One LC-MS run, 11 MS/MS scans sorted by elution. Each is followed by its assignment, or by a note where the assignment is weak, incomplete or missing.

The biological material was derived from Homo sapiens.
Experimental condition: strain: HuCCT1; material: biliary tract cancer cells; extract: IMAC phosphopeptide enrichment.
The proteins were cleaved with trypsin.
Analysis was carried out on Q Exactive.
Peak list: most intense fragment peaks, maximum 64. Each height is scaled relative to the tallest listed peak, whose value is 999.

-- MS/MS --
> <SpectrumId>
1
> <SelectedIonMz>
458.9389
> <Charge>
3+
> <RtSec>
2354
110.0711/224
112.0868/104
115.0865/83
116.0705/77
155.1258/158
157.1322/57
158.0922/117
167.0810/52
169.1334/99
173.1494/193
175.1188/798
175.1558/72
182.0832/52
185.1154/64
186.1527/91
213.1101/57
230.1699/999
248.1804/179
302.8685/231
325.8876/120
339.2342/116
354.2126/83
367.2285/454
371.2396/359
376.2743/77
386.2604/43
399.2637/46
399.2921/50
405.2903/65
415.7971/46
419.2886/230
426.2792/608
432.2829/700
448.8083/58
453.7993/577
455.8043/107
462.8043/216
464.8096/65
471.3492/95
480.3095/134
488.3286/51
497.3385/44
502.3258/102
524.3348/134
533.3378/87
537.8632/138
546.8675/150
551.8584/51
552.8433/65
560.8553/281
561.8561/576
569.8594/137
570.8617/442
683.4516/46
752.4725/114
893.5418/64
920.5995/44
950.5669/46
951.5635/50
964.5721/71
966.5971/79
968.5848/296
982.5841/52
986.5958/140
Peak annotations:
imm H	110.0711
imm R-NH3	112.0868
y1-NH3	158.0922
y1	175.1188
whole tag	230.1699
a1	339.2342
y3-NH3	354.2126
b1	367.2285
y3	371.2396
y5-H3PO4^2	399.2637
b3^2	419.2886
prec-H3PO4^3	426.2792
b4-H3PO4^2	453.7993
y6-H3PO4^2	455.8043
b2	480.3095
b5-H3PO4^2	502.3258
b6-H3PO4^2	551.8584
Peptide: [TMT6plex]-HLK[TMT6plex]S[Phospho]PVR
Certainty: 90%
Not ruled out: nothing close
Modifications: a TMT 6/10/11-plex tag on the N-terminus, a TMT 6/10/11-plex tag on K3 and phosphorylation on S4
Monoisotopic mass: 1373.7950 Da
Cleavages seen: 5 of 6
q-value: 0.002
Protein's organism: Homo sapiens

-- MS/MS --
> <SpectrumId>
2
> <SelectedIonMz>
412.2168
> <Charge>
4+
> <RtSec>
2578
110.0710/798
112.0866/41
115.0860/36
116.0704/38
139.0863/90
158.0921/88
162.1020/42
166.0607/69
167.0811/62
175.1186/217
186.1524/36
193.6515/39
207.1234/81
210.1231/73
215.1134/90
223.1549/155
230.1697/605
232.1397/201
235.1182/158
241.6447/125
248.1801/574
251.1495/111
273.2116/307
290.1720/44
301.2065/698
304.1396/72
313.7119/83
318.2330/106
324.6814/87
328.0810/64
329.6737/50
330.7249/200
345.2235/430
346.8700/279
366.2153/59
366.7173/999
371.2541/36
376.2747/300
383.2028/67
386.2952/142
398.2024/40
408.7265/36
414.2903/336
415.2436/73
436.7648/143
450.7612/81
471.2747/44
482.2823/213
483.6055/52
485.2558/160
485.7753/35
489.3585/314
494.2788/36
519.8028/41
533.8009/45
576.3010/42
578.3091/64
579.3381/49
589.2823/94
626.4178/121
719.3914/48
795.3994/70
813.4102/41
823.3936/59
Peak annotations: none made
Peptide: unidentified

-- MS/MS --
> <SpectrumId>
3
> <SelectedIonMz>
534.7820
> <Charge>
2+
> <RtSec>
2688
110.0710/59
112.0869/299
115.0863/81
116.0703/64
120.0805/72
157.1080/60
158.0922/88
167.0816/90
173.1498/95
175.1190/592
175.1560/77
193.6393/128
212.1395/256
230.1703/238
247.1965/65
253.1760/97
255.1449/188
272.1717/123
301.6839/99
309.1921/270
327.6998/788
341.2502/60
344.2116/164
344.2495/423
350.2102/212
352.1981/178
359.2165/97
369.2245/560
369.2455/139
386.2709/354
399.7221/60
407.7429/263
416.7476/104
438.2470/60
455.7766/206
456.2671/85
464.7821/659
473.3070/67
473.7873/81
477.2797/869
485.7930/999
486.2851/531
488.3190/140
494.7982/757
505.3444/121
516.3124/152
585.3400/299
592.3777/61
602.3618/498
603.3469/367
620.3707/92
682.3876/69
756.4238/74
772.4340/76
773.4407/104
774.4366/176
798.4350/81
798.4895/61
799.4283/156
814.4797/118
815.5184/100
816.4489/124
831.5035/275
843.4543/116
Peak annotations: none made
Peptide: not identified

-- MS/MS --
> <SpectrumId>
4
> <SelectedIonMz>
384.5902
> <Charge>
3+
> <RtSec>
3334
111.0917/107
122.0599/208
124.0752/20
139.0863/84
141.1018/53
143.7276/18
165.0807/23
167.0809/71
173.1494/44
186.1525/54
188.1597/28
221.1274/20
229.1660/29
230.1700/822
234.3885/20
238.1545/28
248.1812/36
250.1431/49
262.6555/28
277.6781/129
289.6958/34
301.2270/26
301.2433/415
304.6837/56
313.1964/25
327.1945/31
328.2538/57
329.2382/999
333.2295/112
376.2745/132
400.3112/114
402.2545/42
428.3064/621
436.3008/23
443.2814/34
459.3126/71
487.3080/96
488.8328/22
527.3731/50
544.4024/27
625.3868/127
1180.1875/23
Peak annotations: none made
Peptide: unidentified

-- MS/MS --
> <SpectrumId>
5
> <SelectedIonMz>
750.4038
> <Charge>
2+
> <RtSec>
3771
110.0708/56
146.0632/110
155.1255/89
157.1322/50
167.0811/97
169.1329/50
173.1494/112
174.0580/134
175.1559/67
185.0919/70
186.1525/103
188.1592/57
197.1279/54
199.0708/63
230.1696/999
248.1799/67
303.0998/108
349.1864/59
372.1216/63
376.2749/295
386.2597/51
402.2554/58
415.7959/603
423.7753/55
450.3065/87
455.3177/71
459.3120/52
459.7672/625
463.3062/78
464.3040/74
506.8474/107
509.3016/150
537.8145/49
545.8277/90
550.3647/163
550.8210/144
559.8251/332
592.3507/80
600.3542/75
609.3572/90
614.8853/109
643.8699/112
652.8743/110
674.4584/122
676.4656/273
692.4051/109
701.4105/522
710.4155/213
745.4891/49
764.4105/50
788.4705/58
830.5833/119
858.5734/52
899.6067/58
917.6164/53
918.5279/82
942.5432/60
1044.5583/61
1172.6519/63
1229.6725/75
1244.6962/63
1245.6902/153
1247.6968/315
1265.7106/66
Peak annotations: none made
Peptide: not identified

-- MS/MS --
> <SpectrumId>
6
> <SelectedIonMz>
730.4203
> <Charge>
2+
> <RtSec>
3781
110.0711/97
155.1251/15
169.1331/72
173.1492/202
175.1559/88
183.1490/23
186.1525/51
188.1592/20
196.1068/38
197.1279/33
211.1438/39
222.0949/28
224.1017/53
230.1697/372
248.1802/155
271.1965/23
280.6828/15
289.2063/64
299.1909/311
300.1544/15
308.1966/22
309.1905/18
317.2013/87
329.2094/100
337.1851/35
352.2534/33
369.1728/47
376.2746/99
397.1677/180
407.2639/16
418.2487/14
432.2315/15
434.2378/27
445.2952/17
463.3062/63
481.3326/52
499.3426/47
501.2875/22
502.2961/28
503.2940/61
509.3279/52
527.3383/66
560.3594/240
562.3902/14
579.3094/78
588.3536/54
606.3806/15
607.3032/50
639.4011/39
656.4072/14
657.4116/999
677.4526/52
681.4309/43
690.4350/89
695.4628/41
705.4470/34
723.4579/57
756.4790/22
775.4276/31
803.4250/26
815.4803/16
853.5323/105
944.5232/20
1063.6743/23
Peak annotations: none made
Peptide: unidentified

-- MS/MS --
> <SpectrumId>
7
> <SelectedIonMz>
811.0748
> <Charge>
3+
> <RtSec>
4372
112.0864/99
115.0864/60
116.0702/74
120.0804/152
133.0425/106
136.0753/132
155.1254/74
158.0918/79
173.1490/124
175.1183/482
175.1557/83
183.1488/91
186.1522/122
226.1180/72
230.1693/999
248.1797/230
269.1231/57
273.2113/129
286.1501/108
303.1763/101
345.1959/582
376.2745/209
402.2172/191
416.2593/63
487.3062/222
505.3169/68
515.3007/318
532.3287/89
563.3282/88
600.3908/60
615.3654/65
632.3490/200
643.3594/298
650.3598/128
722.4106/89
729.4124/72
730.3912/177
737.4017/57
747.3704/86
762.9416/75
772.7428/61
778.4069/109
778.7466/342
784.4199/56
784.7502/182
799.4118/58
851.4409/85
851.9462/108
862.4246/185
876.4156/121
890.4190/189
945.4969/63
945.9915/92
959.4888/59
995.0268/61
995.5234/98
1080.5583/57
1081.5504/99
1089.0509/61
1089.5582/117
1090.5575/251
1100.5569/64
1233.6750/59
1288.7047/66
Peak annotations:
imm Y	136.0753
whole tag	230.1693
b1	345.1959
y1	376.2745
y2-H2O	487.3062
y2	505.3169
b9^2	778.4069
y4	876.4156
y5	1233.6750
Peptide: [TMT6plex]-DQNQHTMNK[TMT6plex]QY[Phospho]EK[TMT6plex]
Certainty: 40%
Not ruled out: nothing close

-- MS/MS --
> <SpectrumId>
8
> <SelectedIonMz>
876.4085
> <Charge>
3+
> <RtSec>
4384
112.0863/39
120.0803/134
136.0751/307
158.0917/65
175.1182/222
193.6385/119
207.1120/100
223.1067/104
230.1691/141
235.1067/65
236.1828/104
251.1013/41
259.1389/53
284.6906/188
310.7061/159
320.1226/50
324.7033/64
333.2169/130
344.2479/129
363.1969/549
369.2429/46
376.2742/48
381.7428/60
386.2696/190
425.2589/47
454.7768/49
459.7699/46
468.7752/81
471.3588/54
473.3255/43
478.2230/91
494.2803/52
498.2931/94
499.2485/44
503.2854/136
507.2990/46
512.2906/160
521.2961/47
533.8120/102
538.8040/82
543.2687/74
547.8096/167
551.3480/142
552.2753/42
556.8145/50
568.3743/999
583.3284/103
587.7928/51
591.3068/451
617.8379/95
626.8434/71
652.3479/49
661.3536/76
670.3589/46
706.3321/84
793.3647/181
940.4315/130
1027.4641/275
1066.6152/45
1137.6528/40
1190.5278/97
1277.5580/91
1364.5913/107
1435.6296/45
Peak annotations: none made
Peptide: no peptide assigned

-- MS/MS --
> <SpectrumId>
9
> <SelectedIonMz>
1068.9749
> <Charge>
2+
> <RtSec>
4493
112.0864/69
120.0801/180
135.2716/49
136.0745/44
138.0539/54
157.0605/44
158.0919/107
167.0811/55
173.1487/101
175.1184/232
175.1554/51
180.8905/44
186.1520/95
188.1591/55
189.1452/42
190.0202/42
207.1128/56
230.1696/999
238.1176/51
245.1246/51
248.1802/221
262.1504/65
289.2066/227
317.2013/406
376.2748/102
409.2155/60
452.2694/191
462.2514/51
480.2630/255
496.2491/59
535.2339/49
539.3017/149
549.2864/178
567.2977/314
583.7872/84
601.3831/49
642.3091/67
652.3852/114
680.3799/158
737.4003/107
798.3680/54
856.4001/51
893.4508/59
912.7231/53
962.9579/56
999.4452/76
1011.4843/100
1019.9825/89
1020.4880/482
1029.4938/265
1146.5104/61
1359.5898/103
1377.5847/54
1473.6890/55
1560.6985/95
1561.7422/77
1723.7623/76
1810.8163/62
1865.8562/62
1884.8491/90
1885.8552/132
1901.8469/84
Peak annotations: none made
Peptide: unassigned

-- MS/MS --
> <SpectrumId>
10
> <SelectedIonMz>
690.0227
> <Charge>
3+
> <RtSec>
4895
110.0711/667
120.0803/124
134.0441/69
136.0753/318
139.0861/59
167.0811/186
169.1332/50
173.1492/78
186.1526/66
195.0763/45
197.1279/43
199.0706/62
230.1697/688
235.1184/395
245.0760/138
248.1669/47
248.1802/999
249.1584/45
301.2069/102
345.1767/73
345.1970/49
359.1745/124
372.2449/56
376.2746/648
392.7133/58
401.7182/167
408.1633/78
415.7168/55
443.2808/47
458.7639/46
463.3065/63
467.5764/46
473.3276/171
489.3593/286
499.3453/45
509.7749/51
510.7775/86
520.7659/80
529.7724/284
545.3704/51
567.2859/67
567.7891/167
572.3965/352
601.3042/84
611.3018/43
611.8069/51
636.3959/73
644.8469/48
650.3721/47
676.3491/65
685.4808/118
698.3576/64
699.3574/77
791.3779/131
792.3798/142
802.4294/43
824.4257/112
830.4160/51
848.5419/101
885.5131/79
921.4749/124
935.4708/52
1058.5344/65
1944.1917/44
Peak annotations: none made
Peptide: no confident match

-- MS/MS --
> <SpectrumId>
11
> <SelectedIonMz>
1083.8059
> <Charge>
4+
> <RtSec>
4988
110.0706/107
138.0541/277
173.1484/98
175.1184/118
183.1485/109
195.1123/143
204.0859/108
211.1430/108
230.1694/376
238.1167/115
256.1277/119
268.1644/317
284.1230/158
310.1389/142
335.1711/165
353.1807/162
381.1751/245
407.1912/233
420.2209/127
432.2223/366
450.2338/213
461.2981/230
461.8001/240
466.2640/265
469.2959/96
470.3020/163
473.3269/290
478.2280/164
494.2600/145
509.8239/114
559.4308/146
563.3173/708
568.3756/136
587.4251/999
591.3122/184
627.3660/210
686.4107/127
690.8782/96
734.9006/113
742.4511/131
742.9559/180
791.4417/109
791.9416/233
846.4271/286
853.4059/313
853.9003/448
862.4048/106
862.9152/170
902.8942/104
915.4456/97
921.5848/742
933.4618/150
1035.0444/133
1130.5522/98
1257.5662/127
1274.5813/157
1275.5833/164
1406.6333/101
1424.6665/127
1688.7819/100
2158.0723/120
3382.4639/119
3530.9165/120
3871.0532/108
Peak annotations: none made
Peptide: unidentified